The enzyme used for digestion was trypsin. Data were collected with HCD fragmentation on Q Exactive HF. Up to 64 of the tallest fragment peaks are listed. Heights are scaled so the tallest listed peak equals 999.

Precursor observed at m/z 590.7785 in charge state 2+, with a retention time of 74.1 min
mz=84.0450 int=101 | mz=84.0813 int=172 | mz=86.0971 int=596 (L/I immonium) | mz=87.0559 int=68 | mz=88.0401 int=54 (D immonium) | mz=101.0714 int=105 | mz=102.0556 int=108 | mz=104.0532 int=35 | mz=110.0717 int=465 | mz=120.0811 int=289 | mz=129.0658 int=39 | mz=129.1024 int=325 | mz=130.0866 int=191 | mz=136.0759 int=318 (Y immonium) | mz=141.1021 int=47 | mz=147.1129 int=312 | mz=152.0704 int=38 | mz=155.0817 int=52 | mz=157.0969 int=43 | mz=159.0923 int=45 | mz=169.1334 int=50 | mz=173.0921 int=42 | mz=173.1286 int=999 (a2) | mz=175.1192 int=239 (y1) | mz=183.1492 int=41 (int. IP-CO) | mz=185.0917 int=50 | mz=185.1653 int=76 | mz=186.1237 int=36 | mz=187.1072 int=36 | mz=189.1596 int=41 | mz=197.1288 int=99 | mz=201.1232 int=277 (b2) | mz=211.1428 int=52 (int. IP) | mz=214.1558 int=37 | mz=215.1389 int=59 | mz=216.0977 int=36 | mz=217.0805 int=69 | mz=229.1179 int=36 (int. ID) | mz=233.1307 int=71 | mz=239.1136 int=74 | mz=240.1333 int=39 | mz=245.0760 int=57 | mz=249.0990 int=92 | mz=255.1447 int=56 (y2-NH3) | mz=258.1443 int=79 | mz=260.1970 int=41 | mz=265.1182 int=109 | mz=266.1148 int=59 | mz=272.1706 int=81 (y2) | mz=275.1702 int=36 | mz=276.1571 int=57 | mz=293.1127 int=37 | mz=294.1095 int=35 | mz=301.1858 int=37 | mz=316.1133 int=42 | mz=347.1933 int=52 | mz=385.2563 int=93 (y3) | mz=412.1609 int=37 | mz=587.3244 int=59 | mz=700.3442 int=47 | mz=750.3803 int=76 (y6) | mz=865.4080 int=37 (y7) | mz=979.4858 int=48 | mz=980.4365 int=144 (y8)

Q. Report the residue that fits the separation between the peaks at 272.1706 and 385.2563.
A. Here the gap is 113.0857, a match for leucine or isoleucine (L/I) with its residue mass of 113.0841.

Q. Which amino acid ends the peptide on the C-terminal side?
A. Arginine (R)

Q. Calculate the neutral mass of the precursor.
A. Mass (neutral) 1179.542 Da, computed as (m/z − 1.00728) × 2.

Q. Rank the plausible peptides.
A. SIDDYSDIPR (0.99)